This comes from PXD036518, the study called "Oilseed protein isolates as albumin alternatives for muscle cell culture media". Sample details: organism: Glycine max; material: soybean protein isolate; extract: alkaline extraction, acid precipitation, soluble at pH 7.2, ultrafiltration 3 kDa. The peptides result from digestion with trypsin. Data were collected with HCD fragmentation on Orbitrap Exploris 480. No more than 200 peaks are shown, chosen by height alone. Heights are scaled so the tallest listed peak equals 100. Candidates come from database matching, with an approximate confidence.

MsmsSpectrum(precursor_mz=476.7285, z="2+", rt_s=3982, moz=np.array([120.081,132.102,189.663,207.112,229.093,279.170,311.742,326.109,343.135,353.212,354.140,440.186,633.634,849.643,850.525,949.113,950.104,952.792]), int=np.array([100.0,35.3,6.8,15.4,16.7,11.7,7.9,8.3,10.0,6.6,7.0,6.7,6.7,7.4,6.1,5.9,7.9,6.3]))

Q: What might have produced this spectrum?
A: NNNPFSFL (almost certain)

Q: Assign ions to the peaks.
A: y1 132.102, y2 279.170, b2 229.093, b3 343.135, b4 440.186, b3-NH3 326.109, Imm-F 120.081

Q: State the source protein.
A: Glycinin G2 (GY2, P04405, Glycine max), residues 466 to 473 (not unique: other genes encoding it, 1).